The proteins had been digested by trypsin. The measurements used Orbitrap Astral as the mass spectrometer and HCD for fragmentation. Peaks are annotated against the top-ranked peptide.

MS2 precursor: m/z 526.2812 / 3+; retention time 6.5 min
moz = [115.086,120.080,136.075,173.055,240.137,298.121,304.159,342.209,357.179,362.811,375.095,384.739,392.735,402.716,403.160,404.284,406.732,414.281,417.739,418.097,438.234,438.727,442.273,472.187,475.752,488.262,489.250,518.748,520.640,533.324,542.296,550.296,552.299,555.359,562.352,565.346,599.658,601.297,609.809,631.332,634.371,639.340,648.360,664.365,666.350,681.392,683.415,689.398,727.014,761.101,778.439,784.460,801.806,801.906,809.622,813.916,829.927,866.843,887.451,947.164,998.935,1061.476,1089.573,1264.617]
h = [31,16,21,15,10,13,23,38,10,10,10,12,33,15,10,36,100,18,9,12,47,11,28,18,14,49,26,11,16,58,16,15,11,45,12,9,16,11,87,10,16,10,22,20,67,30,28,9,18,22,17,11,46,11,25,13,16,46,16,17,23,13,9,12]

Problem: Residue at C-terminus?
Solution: Asparagine [N].

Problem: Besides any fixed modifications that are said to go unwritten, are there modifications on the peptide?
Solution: Yes, it carries a TMTpro tag on the N-terminus.

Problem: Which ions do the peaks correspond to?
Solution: {"b1": 442.273, "b2": 555.359, "b3": 683.415, "b3 2+": 342.209, "b4 2+": 406.732, "b5 2+": 488.262, "b6 2+": 552.299, "b7 2+": 609.809, "b8 2+": 666.350, "b7-NH3 2+": 601.297, "a1": 414.281, "int. QDL": 357.179, "imm. Y": 136.075}

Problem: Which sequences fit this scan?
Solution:
1. (tmtpro)-HLQEYQDLLN (99%)

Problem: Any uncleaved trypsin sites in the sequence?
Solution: Zero.

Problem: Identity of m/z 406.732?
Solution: m/z 406.732 is due to b4 2+, that is, the first 4 residues (HLQE), charge 2+.

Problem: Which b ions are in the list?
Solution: b1, b2, b3, b4, b5, b6, b7 and b8.

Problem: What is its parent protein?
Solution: Glial fibrillary acidic protein (GFAP, P14136), residues 345 to 354.